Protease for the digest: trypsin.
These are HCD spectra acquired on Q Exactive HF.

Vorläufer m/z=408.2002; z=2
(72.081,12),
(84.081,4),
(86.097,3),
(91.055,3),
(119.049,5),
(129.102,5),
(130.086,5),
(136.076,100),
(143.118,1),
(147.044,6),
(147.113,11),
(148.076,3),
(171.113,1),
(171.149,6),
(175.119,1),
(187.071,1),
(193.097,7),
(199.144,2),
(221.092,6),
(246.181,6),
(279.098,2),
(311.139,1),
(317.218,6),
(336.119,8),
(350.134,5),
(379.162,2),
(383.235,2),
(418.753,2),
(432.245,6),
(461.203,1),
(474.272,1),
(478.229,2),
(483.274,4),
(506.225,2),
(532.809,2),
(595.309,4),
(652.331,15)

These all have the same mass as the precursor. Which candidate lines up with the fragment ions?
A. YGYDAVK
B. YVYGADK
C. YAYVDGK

A: YGYDAVK. Matched b and y ions per candidate: 7 for A, 2 for B and 2 for C.

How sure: 0.99
Peak identities: 72.081 [Imm-V], 84.081 [Imm-K-NH3], 129.102 [y1-H2O], 130.086 [y1-NH3], 136.076 [Imm-Y], 143.118 [internal AV-CO], 147.113 [y1], 171.113 [internal AV], 187.071 [internal DA], 193.097 [a2], 221.092 [b2], 246.181 [y2], 279.098 [internal YD], 317.218 [y3], 336.119 [internal GYD], 350.134 [internal YDA], 432.245 [y4], 595.309 [y5], 652.331 [y6]